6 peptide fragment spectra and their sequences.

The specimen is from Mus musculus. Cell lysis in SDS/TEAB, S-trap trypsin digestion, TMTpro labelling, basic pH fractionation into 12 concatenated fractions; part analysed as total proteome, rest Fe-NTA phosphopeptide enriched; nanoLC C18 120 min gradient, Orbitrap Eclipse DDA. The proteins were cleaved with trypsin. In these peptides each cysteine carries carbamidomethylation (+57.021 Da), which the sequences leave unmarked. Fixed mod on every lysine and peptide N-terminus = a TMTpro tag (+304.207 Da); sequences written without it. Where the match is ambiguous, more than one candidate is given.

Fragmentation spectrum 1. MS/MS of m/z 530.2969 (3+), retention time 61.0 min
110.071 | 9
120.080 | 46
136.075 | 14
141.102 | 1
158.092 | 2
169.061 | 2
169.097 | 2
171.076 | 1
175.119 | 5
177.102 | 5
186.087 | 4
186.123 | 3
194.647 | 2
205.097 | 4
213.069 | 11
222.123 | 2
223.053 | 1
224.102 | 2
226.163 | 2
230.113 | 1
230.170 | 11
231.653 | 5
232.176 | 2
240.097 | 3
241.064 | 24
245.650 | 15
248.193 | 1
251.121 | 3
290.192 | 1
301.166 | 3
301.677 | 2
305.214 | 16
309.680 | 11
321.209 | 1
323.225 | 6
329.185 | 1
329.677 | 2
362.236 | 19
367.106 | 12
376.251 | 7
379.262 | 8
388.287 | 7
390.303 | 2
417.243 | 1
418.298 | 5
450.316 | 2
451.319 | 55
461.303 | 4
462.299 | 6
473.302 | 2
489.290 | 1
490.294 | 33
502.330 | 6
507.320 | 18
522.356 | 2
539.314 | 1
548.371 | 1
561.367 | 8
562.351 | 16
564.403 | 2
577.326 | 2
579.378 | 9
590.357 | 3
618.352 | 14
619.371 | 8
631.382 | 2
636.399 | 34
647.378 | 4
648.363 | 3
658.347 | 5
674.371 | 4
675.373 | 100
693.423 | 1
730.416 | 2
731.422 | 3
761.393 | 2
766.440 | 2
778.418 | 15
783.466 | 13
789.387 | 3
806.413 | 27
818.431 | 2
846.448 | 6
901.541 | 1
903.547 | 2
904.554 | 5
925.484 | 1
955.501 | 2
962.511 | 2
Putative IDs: {"GQQGMFGQK": "99%"}
PTMs: only the fixed ones
Theoretical neutral mass: 1587.8688 Da
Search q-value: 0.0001
Neutral mass: 1587.869 Da
Labelled peaks: {"y1+": 451.319, "y1++": 226.163, "y2+": 579.378, "y2++": 290.192, "y3+": 636.399, "y4+": 783.466, "b1+": 362.236, "b2+": 490.294, "b3+": 618.352, "b4+": 675.373, "b5+": 806.413, "y2-H2O+": 561.367, "y2-NH3+": 562.351, "y3-NH3+": 619.371, "y4-NH3+": 766.440, "b4-NH3+": 658.347, "b5-NH3+": 789.387, "a2+": 462.299, "a3+": 590.357, "a4+": 647.378, "a5+": 778.418, "internal QG-CO": 158.092, "internal FG-CO": 177.102, "internal QG": 186.087, "internal FG": 205.097, "Imm-F": 120.080, "intact tag": 305.214}

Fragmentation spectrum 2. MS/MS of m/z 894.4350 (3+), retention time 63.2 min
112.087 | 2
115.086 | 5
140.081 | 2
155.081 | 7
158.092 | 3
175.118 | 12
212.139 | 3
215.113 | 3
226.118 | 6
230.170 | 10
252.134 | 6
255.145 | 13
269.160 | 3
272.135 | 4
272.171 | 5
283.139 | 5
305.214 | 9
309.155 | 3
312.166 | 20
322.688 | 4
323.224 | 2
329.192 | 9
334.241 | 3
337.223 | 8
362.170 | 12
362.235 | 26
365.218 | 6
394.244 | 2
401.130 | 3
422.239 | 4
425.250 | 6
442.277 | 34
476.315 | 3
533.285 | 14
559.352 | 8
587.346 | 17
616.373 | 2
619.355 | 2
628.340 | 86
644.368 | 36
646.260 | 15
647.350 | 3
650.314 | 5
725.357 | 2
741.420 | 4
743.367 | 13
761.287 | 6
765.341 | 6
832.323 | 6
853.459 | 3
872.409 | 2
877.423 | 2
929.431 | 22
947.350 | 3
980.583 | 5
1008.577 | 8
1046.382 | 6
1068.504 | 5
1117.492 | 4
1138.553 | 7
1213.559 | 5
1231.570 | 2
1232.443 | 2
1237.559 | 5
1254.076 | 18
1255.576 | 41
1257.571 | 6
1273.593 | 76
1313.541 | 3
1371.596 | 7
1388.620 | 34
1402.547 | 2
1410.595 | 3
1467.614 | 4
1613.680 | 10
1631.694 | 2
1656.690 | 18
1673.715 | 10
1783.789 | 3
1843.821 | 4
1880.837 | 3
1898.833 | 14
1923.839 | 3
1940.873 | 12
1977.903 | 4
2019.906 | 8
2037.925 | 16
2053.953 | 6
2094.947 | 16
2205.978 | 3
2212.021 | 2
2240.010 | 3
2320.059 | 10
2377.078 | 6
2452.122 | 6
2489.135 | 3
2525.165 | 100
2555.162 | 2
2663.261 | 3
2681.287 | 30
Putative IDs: {"GPQGPPGLP(+15.99)GDDGMRGEDGEIGPR": "99%"}
PTMs: oxidation on P9
Theoretical neutral mass: 2680.2836 Da
Neutral mass: 2680.283 Da
Labelled peaks: {"y1+": 175.118, "y2+": 272.171, "y3+": 329.192, "y4+": 442.277, "y6+": 628.340, "y7+": 743.367, "y8+": 872.409, "y9+": 929.431, "y12+": 1273.593, "y13+": 1388.620, "y16+": 1673.715, "y18+": 1843.821, "y19+": 1940.873, "y20+": 2037.925, "y21+": 2094.947, "y23+": 2320.059, "b1+": 362.235, "b3+": 587.346, "b4+": 644.368, "b5+": 741.420, "b8+": 1008.577, "b18+": 2053.953, "b20+": 2240.010, "y1-NH3+": 158.092, "y2-NH3+": 255.145, "y3-NH3+": 312.166, "y4-NH3+": 425.250, "y7-H2O+": 725.357, "y10-NH3+": 1068.504, "y12-H2O+": 1255.576, "y13-NH3+": 1371.596, "y16-NH3+": 1656.690, "y19-NH3+": 1923.839, "y20-H2O+": 2019.906, "y22-NH3+": 2205.978, "a1+": 334.241, "a3+": 559.352, "a4+": 616.373, "a8+": 980.583, "a20+": 2212.021, "prec+": 2681.287, "internal GP": 155.081, "internal PQ": 226.118, "internal GPP": 252.134, "internal PQG": 283.139, "internal GPPG": 309.155, "internal PPGL": 365.218, "internal P(+15.99)GDD": 401.130, "Imm-R-NH3": 112.087, "intact tag": 305.214}

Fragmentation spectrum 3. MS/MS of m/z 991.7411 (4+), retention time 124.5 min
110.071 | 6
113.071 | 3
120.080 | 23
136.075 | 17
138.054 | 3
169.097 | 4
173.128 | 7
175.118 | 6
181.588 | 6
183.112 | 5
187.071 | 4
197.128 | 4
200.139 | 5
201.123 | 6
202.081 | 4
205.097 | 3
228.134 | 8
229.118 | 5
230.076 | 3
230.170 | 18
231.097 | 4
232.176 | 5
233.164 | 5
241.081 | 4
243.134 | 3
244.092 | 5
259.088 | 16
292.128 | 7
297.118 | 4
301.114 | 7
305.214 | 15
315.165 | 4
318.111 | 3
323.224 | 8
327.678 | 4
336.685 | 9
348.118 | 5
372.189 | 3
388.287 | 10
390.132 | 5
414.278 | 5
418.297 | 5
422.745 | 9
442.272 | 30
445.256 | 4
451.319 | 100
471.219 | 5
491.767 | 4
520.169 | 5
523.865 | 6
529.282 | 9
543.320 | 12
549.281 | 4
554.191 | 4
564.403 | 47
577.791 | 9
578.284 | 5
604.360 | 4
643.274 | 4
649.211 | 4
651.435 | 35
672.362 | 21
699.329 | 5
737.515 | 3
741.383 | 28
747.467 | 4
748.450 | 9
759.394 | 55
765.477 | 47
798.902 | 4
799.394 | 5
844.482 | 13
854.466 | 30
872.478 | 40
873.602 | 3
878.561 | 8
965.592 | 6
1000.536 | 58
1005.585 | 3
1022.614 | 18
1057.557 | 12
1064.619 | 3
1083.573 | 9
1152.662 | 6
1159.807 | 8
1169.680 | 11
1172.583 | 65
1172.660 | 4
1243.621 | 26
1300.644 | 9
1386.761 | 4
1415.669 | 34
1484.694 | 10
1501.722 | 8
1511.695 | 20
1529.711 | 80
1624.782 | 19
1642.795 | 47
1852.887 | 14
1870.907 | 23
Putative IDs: {"HTESIQGDAGDNILDYSDGMEEIFGSLNSLK": "99%"}
PTMs: only the fixed ones
Theoretical neutral mass: 3962.9341 Da
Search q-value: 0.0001
Neutral mass: 3962.935 Da
Labelled peaks: {"y1+": 451.319, "y2+": 564.403, "y3+": 651.435, "y4+": 765.477, "y5+": 878.561, "y6+": 965.592, "y7+": 1022.614, "y8+": 1169.680, "b1+": 442.272, "b2+": 543.320, "b3+": 672.362, "b3++": 336.685, "b4+": 759.394, "b5+": 872.478, "b6+": 1000.536, "b7+": 1057.557, "b7++": 529.282, "b8+": 1172.583, "b9+": 1243.621, "b10+": 1300.644, "b11+": 1415.669, "b12+": 1529.711, "b13+": 1642.795, "b15+": 1870.907, "y4-H2O+": 747.467, "y4-NH3+": 748.450, "y7-NH3+": 1005.585, "y8-NH3+": 1152.662, "b3-H2O++": 327.678, "b4-H2O+": 741.383, "b5-H2O+": 854.466, "b6-H2O++": 491.767, "b8-H2O++": 577.791, "b8-NH3++": 578.284, "b11-H2O++": 699.329, "b12-H2O+": 1511.695, "b13-H2O+": 1624.782, "b15-H2O+": 1852.887, "a1+": 414.278, "a5+": 844.482, "a12+": 1501.722, "internal SI-CO": 173.128, "internal SI-H2O": 183.112, "internal DA": 187.071, "internal NI-CO": 200.139, "internal SI": 201.123, "internal NS": 202.081, "internal FG": 205.097, "internal NI": 228.134, "internal LD": 229.118, "internal DN": 230.076, "internal TE": 231.097, "internal EI": 243.134, "internal GDA": 244.092, "internal FGS": 292.128, "internal QGD": 301.114, "internal SLN": 315.165, "internal GME": 318.111, "internal GSLN": 372.189, "internal MEE": 390.132, "Imm-H": 110.071, "Imm-F": 120.080, "Imm-Y": 136.075, "intact tag": 305.214}

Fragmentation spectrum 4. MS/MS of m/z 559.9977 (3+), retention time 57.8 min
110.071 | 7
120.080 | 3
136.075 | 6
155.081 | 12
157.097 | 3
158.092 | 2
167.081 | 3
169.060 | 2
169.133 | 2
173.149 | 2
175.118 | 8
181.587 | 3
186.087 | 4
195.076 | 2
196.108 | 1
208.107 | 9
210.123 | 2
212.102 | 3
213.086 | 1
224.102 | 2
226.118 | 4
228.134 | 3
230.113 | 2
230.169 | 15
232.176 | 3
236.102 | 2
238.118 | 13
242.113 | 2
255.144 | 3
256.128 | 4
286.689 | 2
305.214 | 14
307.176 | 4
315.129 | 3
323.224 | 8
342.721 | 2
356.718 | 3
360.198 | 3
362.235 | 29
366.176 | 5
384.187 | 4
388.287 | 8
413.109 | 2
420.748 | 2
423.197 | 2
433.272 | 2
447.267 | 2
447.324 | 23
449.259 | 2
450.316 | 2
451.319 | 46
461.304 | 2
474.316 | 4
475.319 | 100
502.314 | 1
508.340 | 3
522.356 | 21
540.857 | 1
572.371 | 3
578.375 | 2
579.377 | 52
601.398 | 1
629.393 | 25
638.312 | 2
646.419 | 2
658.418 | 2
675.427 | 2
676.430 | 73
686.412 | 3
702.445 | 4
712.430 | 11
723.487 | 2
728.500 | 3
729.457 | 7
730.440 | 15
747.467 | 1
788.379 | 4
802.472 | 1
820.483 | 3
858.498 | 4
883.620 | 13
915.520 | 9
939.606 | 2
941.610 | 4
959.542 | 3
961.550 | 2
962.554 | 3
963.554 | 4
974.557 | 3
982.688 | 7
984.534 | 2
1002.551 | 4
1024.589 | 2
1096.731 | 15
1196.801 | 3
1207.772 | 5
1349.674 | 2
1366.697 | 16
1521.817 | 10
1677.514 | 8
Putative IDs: {"GLPGTQGSPGAK": "99%"}
PTMs: only the fixed ones
Theoretical neutral mass: 1676.9707 Da
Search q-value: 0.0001
Neutral mass: 1676.971 Da
Labelled peaks: {"y1+": 451.319, "y2+": 522.356, "y3+": 579.377, "y4+": 676.430, "y6+": 820.483, "b1+": 362.235, "b2+": 475.319, "b3+": 572.371, "b4+": 629.393, "b5+": 730.440, "b6+": 858.498, "b7+": 915.520, "b8+": 1002.551, "y4-H2O+": 658.418, "y6-H2O+": 802.472, "b5-H2O+": 712.430, "b8-H2O+": 984.534, "a2+": 447.324, "a4+": 601.398, "a5+": 702.445, "a8+": 974.557, "internal PG": 155.081, "internal QG-CO": 158.092, "internal QG": 186.087, "internal TQ-H2O": 212.102, "internal GSP-H2O": 224.102, "internal PGA": 226.118, "internal TQ": 230.113, "internal PGT-H2O": 238.118, "internal GSP": 242.113, "internal PGT": 256.128, "internal PGTQ": 384.187, "intact tag": 305.214}

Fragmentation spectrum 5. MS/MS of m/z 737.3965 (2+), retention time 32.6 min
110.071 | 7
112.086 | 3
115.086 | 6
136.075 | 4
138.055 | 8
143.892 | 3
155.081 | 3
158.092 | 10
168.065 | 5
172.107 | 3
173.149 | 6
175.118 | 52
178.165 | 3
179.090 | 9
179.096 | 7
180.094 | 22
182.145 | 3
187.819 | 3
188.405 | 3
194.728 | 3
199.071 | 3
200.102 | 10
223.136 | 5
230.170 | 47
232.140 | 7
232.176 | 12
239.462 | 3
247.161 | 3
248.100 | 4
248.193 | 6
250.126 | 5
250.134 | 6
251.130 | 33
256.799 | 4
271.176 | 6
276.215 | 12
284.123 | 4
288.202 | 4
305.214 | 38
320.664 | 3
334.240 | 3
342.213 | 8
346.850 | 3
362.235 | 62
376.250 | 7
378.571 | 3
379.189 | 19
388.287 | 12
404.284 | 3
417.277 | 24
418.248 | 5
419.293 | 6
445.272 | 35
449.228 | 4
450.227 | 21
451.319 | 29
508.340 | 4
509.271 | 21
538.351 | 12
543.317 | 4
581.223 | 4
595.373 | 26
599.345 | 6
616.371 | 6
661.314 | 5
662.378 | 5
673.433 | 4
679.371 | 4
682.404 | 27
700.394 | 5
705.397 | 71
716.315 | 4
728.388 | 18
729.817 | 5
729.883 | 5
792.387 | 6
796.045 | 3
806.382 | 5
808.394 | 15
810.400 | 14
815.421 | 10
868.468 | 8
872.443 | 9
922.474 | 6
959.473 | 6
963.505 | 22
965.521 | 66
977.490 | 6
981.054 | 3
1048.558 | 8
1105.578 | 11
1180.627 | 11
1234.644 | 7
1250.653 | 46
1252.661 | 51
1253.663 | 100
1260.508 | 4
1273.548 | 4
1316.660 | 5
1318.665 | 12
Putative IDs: {"GM(+15.99)PGESGSK": "99%"}
PTMs: oxidation on M2
Theoretical neutral mass: 1472.7790 Da
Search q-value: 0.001
Neutral mass: 1472.778 Da
Labelled peaks: {"y1+": 451.319, "y2+": 538.351, "y3+": 595.373, "y4+": 682.404, "y6+": 868.468, "y7+": 965.521, "b1+": 362.235, "b2+": 509.271, "b5+": 792.387, "y8-CH4SO+": 1048.558, "b2-CH4SO+": 445.272, "b4-CH4SO+": 599.345, "b6-CH4SO+": 815.421, "b7-CH4SO+": 872.443, "b8-CH4SO+": 959.473, "a1+": 334.240, "prec-CH4SO++": 705.397, "prec-H2O++": 728.388, "internal PGE": 284.123, "intact tag": 305.214}

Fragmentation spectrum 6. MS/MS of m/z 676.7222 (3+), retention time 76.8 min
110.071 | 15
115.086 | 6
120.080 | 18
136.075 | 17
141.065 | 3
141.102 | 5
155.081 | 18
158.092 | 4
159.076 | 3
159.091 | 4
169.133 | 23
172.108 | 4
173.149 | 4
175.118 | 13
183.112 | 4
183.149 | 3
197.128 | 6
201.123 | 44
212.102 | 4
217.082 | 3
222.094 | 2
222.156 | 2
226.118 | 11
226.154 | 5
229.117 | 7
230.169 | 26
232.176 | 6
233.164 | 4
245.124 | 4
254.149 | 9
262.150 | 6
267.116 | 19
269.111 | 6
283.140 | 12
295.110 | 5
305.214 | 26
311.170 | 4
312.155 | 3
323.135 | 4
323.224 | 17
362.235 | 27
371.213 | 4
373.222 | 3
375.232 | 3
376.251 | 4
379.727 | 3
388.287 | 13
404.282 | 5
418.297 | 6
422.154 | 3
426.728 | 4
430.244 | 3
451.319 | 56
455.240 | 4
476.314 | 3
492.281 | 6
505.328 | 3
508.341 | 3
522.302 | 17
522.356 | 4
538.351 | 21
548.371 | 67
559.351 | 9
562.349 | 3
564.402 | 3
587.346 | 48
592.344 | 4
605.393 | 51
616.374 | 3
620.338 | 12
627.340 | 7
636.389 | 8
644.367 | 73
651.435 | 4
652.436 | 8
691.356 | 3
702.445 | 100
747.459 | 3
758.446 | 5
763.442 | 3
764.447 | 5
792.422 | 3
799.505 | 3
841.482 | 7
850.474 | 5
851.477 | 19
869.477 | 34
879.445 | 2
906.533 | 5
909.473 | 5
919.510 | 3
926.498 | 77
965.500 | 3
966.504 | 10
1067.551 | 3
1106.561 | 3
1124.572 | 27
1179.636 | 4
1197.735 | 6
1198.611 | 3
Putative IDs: {"GPQGPQGPVGFPGPK": "99%"}
PTMs: only the fixed ones
Theoretical neutral mass: 2027.1449 Da
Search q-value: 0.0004
Neutral mass: 2027.145 Da
Labelled peaks: {"y1+": 451.319, "y2+": 548.371, "y3+": 605.393, "y4+": 702.445, "y6+": 906.533, "b1+": 362.235, "b3+": 587.346, "b4+": 644.367, "b6+": 869.477, "b7+": 926.498, "b10+": 1179.636, "b4-NH3+": 627.340, "b7-NH3+": 909.473, "a3+": 559.351, "a4+": 616.374, "a6+": 841.482, "internal GP": 155.081, "internal PV-CO": 169.133, "internal PV": 197.128, "internal PQ": 226.118, "internal GPV": 254.149, "internal PQG": 283.140, "internal GPVG": 311.170, "Imm-F": 120.080, "intact tag": 305.214}